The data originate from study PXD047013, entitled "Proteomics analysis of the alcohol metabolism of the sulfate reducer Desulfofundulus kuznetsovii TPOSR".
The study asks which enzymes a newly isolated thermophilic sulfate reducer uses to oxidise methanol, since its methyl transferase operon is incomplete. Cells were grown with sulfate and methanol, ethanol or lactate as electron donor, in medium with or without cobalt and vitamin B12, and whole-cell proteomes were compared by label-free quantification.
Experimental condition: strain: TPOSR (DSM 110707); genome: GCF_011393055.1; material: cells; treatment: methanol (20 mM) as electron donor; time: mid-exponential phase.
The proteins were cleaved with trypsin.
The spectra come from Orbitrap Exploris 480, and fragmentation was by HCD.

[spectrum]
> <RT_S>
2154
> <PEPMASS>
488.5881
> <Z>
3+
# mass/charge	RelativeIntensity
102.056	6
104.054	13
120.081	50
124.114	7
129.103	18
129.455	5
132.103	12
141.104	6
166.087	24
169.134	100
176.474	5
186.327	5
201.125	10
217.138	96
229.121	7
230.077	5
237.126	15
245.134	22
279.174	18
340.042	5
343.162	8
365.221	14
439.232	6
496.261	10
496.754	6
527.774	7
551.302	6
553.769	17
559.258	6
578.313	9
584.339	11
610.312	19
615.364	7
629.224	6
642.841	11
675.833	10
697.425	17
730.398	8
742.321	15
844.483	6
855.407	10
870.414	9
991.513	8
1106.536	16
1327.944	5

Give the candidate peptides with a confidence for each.
LMLDNFDHIKAF, 99%

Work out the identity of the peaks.
166.087 -> y1 +F | 237.126 -> y2 +A | 365.221 -> y3 +K | 615.364 -> y5 +HI | 730.398 -> y6 +D | 439.232 -> y7²⁺ +F | 991.513 -> y8 +N | 496.261 -> y8²⁺ | 1106.536 -> y9 +D | 553.769 -> y9²⁺ | 610.312 -> y10²⁺ +L | 675.833 -> y11²⁺ +M | 245.134 -> b2 +LM | 217.138 -> a2 | 201.125 -> internal LD-CO | 229.121 -> internal LD | 230.077 -> internal DN | 343.162 -> internal LDN | 104.054 -> immonium M | 120.081 -> immonium F

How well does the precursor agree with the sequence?
The error is +10.0 ppm, given a calculated m/z of 488.5832.

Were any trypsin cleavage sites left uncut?
1: after K10.